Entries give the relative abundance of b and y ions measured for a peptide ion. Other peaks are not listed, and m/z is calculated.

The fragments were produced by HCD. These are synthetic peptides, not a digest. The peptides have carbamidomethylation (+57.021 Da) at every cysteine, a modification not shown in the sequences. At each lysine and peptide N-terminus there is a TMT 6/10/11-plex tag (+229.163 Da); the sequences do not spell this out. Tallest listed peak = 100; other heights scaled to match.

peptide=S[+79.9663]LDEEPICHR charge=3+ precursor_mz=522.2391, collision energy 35
pic 175.119 intensité 28 y1; pic 236.608 intensité 4 y3^2; pic 293.150 intensité 2 y4^2; pic 312.178 intensité 16 y2; pic 341.676 intensité 54 y5^2
pic 472.209 intensité 69 y3; pic 585.293 intensité 32 y4; pic 625.280 intensité 34 b3; pic 682.345 intensité 100 y5; pic 754.322 intensité 36 b4
pic 811.388 intensité 4 y6; pic 883.365 intensité 21 b5

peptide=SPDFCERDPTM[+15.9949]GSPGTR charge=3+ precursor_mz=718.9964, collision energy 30
pic 175.119 intensité 18 y1; pic 259.140 intensité 4 y5^2; pic 317.202 intensité 24 b1; pic 430.241 intensité 12 y4; pic 460.219 intensité 6 y9^2
pic 517.273 intensité 2 y5; pic 529.282 intensité 69 b3; pic 561.266 intensité 12 b7^2; pic 574.294 intensité 10 y6; pic 595.783 intensité 12 y11^2
pic 618.779 intensité 100 b8^2; pic 660.304 intensité 2 y12^2; pic 676.350 intensité 12 b4; pic 721.330 intensité 4 y7; pic 740.319 intensité 4 y13^2
pic 791.347 intensité 2 b11^2; pic 813.854 intensité 61 y14^2; pic 819.858 intensité 4 b12^2; pic 822.377 intensité 4 y8; pic 836.381 intensité 6 b5
pic 863.374 intensité 22 b13^2; pic 919.430 intensité 37 y9; pic 919.893 intensité 24 y16^2; pic 940.411 intensité 4 b15^2; pic 965.424 intensité 8 b6
pic 990.935 intensité 10 b16^2; pic 1034.457 intensité 6 y10

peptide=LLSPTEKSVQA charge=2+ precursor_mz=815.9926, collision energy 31
pic 218.114 intensité 3 y2; pic 343.254 intensité 63 b1; pic 456.338 intensité 59 b2; pic 543.370 intensité 67 b3; pic 544.811 intensité 4 y8^2
pic 588.327 intensité 2 y9^2; pic 614.389 intensité 23 b7^2; pic 644.869 intensité 2 y10^2; pic 657.905 intensité 41 b8^2; pic 707.440 intensité 82 b9^2
pic 741.471 intensité 4 b5; pic 761.472 intensité 22 y5; pic 771.469 intensité 100 b10^2; pic 870.513 intensité 16 b6; pic 890.514 intensité 7 y6
pic 991.562 intensité 5 y7; pic 1088.615 intensité 71 y8; pic 1175.647 intensité 57 y9; pic 1227.771 intensité 2 b7; pic 1288.731 intensité 47 y10
pic 1314.803 intensité 2 b8; pic 1413.872 intensité 2 b9

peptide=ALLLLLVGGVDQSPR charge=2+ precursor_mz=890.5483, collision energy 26
pic 175.119 intensité 11 y1; pic 272.172 intensité 10 y2; pic 359.204 intensité 12 y3; pic 414.291 intensité 12 b2; pic 487.262 intensité 60 y4
pic 527.375 intensité 41 b3; pic 640.460 intensité 45 b4; pic 753.544 intensité 53 b5; pic 758.379 intensité 43 y7; pic 815.401 intensité 100 y8
pic 866.628 intensité 59 b6; pic 914.469 intensité 61 y9; pic 965.696 intensité 92 b7; pic 1022.718 intensité 17 b8; pic 1027.553 intensité 40 y10
pic 1140.637 intensité 16 y11; pic 1253.721 intensité 20 y12; pic 1293.834 intensité 48 b11

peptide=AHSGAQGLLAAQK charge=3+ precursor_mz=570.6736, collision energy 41
pic 219.637 intensité 4 b2^2; pic 263.153 intensité 5 b3^2; pic 291.664 intensité 29 b4^2; pic 301.207 intensité 6 b1; pic 327.182 intensité 17 b5^2
pic 376.276 intensité 31 y1; pic 391.211 intensité 36 b6^2; pic 419.722 intensité 100 b7^2; pic 438.266 intensité 14 b2; pic 476.264 intensité 9 b8^2
pic 504.334 intensité 24 y2; pic 525.298 intensité 6 b3; pic 575.371 intensité 30 y3; pic 582.320 intensité 10 b4; pic 646.409 intensité 31 y4
pic 653.357 intensité 21 b5; pic 759.493 intensité 12 y5; pic 781.415 intensité 6 b6; pic 838.437 intensité 16 b7; pic 872.577 intensité 1 y6
pic 929.598 intensité 2 y7; pic 951.521 intensité 5 b8

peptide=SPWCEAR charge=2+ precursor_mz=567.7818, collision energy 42
pic 175.119 intensité 84 y1; pic 246.156 intensité 100 y2; pic 317.202 intensité 63 b1; pic 375.199 intensité 8 y3; pic 409.684 intensité 4 y6^2
pic 414.255 intensité 3 b2; pic 535.229 intensité 11 y4; pic 600.334 intensité 31 b3; pic 721.309 intensité 11 y5; pic 760.365 intensité 18 b4
pic 818.361 intensité 44 y6; pic 889.408 intensité 18 b5

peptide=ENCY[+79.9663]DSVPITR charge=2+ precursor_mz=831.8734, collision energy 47
pic 175.119 intensité 100 y1; pic 276.167 intensité 27 y2; pic 359.213 intensité 47 b1; pic 389.251 intensité 4 y3; pic 473.256 intensité 30 b2
pic 486.303 intensité 67 y4; pic 585.372 intensité 12 y5; pic 633.286 intensité 22 b3; pic 672.404 intensité 48 y6; pic 787.431 intensité 5 y7
pic 876.316 intensité 4 b4; pic 991.343 intensité 27 b5; pic 1078.375 intensité 9 b6